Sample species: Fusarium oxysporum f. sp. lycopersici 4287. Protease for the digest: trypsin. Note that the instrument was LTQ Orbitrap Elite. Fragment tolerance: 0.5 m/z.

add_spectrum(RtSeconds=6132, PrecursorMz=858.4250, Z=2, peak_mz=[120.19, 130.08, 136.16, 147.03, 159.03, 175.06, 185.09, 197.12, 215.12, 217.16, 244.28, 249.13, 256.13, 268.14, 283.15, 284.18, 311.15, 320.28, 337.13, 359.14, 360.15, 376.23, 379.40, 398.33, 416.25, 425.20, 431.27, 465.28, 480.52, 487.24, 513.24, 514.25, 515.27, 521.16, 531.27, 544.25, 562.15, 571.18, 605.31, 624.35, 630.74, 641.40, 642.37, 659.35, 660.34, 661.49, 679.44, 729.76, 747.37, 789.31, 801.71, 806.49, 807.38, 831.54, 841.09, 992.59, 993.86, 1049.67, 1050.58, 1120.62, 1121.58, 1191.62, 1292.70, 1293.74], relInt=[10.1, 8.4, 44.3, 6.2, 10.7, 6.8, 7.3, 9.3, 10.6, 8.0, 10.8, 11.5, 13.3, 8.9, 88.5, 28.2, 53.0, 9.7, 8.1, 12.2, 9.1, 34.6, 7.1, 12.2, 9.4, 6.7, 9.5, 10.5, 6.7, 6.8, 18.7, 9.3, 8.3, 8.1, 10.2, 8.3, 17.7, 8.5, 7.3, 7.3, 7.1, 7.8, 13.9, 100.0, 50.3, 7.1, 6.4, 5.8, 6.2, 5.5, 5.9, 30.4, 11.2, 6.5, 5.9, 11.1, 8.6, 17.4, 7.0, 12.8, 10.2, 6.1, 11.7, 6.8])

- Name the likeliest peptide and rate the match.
  FYITAAGSVFPWNDK
ID confidence: 99%

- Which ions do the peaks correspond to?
  y3+ +NDK 376.23, y5+ +PW 659.35, y6+ +F 806.49, y8+ +SV 992.59, y9+ +G 1049.67, y10+ +A 1120.62, y11+ +A 1191.62, y12+ +T 1292.70, b2+ +FY 311.15, y1-NH3+ 130.08, y2-H2O+ 244.28, y3-NH3+ 359.14, y4-H2O+ 544.25, y5-H2O+ 641.40, y5-NH3+ 642.37, a2+ 283.15, Y immonium 136.16, W immonium 159.03, y5+ iso1 660.34, y6+ iso1 807.38, y9+ iso1 1050.58, y10+ iso1 1121.58, y12+ iso1 1293.74

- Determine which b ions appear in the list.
  b2.